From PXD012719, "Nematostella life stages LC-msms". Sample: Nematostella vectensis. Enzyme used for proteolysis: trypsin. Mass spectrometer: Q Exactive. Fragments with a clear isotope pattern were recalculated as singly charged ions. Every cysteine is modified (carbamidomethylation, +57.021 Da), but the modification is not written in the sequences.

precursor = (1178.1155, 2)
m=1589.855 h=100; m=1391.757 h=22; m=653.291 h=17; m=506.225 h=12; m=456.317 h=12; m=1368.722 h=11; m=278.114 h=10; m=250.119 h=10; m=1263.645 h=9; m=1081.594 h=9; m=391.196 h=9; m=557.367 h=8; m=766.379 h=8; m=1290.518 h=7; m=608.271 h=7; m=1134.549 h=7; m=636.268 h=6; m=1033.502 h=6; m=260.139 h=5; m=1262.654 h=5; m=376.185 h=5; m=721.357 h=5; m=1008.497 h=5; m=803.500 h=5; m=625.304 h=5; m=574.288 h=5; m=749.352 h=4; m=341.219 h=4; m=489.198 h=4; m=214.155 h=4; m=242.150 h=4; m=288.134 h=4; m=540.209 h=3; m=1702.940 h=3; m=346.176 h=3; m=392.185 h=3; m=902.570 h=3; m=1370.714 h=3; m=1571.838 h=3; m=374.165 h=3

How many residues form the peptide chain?
20 amino acid residues.

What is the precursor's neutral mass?
2354.216 Da, the result of (m/z minus 1.00728) times 2.

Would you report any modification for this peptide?
No modification to report.

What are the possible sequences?
NYLDFLPTPNYDVFVTPVLK - very strong

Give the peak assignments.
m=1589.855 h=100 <y14>; m=1391.757 h=22 <y12>; m=653.291 h=17 <b5>; m=506.225 h=12 <b4>; m=456.317 h=12 <y4>; m=1368.722 h=11 <n/a>; m=278.114 h=10 <b2>; m=250.119 h=10 <a2>; m=1263.645 h=9 <n/a>; m=1081.594 h=9 <n/a>; m=391.196 h=9 <b3>; m=557.367 h=8 <y5>; m=766.379 h=8 <b6>; m=1290.518 h=7 <n/a>; m=608.271 h=7 <n/a>; m=1134.549 h=7 <n/a>; m=636.268 h=6 <b5-NH3>; m=1033.502 h=6 <n/a>; m=260.139 h=5 <n/a>; m=1262.654 h=5 <n/a>; m=376.185 h=5 <int LDF>; m=721.357 h=5 <n/a>; m=1008.497 h=5 <n/a>; m=803.500 h=5 <y7>; m=625.304 h=5 <n/a>; m=574.288 h=5 <n/a>; m=749.352 h=4 <b6-NH3>; m=341.219 h=4 <n/a>; m=489.198 h=4 <b4-NH3>; m=214.155 h=4 <n/a>; m=242.150 h=4 <n/a>; m=288.134 h=4 <n/a>; m=540.209 h=3 <n/a>; m=1702.940 h=3 <y15>; m=346.176 h=3 <n/a>; m=392.185 h=3 <n/a>; m=902.570 h=3 <y8>; m=1370.714 h=3 <n/a>; m=1571.838 h=3 <y14-H2O>; m=374.165 h=3 <n/a>

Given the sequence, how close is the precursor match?
From the calculated m/z, 1178.1172, an error of -1.4 ppm follows.

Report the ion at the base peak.
m/z 1589.855 is due to y14, that is, the last 14 residues (PTPNYDVFVTPVLK), charge 1+.